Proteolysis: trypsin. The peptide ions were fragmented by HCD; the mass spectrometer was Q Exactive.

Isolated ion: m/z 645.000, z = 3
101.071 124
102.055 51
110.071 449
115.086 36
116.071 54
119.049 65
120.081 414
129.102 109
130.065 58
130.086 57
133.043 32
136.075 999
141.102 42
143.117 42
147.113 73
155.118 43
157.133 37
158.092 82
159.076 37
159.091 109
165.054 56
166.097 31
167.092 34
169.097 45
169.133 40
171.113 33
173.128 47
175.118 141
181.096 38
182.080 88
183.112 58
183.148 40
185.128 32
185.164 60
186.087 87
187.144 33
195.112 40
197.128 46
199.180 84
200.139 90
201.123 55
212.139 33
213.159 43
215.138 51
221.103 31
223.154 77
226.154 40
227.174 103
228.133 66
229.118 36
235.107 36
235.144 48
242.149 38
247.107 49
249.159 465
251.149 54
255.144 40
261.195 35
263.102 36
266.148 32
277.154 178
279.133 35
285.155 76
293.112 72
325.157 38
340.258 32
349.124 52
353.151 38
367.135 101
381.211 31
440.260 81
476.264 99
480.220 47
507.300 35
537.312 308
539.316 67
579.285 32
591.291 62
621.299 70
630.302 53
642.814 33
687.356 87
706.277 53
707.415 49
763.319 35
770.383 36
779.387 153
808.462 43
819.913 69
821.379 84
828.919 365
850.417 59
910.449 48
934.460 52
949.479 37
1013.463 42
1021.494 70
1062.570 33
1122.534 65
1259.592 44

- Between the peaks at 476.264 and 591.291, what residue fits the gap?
  gap=115.027; residue=aspartate (D); residue mass=115.027

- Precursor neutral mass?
  1931.978 Da, where the mass equals 3 times (m/z − 1.00728).

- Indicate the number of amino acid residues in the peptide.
  17 residues in total.

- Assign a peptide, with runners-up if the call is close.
  LYVGQLHTSITEDMLGR - 99%

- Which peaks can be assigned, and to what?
  Imm-Y	136.075
a2	249.159
Imm-H	110.071
y15++	828.919
b2	277.154
y14++	779.387
y1	175.118
Imm-Q	101.071
y4	476.264
int. GQ	186.087
y7	821.379
y1-NH3	158.092
int. LH-CO	223.154
int. VGQ	285.155
y11-H2O++	621.299
y9	1021.494
y15-H2O++	819.913
y10	1122.534
y5	591.291
int. SI-H2O	183.112
int. SI	201.123
int. LH	251.149
y11++	630.302
y8	934.460
Imm-E	102.055
int. IT	215.138
y16++	910.449
int. SI-CO	173.128
int. IT-H2O	197.128
y11	1259.592
int. LG-CO	143.117
int. QL	242.149
y14-H2O++	770.383
int. IT-CO	187.144
int. LG	171.113

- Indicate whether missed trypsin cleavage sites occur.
  It has none.

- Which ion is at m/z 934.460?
  For m/z 934.460, the assignment is y8: the last 8 residues (ITEDMLGR), charge 1+.